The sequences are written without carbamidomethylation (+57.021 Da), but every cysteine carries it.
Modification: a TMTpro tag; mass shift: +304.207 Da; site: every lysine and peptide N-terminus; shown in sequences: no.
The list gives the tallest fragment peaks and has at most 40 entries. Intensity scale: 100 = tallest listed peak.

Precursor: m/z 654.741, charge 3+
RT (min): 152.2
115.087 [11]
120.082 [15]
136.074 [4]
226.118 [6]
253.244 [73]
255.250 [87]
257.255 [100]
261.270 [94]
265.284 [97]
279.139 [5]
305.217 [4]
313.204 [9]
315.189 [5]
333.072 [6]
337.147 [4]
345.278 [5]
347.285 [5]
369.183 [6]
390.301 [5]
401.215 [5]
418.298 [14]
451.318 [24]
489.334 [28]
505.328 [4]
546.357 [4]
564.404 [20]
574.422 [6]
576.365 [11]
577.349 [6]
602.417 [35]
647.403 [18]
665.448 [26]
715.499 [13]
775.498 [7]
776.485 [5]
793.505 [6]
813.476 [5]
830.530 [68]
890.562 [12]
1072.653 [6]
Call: IAILDIEPQTLK [99%]
Modifications: only the fixed ones; Elemental formula: C78[13C]14H158N16[15N]4O25; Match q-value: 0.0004; Order not shown by the fragments: I6-E7
Labelled peaks: y1 = 451.32 | y2 = 564.40 | y3 = 665.45 | y4 = 793.51 | y5 = 890.56 | b1 = 418.30 | b2 = 489.33 | b3 = 602.42 | b4 = 715.50 | b5 = 830.53 | b7 = 1072.65 | y4-H2O = 775.50 | y4-NH3 = 776.49 | a1 = 390.30 | a3 = 574.42

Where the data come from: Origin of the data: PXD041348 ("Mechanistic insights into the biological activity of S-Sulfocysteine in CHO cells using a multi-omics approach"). Taxonomy: Cricetulus griseus. Digestion: trypsin. MS instrument: timsTOF Pro.